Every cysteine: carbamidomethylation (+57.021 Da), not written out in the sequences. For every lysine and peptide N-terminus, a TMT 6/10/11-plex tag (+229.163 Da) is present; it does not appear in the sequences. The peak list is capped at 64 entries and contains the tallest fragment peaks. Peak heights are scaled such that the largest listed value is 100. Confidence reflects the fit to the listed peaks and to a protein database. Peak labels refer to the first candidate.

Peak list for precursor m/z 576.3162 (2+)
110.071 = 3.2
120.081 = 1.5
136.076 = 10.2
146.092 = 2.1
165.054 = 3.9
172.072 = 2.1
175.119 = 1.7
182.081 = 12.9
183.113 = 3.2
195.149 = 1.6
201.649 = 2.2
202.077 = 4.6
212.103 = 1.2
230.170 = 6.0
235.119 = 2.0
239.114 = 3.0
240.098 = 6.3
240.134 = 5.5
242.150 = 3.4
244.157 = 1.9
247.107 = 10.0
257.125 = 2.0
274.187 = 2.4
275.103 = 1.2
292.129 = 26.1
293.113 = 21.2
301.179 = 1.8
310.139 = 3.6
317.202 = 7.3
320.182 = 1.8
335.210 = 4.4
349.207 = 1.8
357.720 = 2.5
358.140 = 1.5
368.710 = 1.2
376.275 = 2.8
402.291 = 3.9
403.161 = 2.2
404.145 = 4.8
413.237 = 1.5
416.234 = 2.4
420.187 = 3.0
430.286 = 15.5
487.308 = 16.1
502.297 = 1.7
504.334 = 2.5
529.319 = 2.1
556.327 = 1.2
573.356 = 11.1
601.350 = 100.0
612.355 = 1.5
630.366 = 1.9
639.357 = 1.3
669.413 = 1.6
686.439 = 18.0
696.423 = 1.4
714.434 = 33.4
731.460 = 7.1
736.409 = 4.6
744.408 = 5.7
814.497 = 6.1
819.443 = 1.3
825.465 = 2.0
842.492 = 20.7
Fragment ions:
182.081: y(1) +Y
310.139: y(2) +Q
317.202: b(1) +S
430.286: b(2) +I
487.308: b(3) +G
601.350: b(4) +N
714.434: b(5) +L
842.492: b(6) +Q
292.129: y(2)-H2O
293.113: y(2)-NH3
420.187: y(3)-H2O
696.423: b(5)-H2O
825.465: b(6)-NH3
402.291: a(2)
573.356: a(4)
686.439: a(5)
814.497: a(6)
172.072: GN internal
242.150: LQ internal
257.125: QQ internal
136.076: Imm-Y
230.170: whole tag
Candidate: SIGNLQQY
ID confidence: near certain, 99%
Modifications: only the fixed ones; Molecular formula: C48[13C]4H83N12[15N]O16; Theoretical neutral mass: 1150.6185 Da; Precursor mass error: -0.6 ppm; Precursor neutral mass: 1150.618 Da; Stretches of unproven order: none

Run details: The specimen is from Chryseobacterium sp. P567. Sample details: strain: WX1; material: cells; time: 24 h; medium: doxycycline degradation medium. Cleavage enzyme: trypsin. How were the spectra acquired? On Orbitrap Exploris 480, using HCD.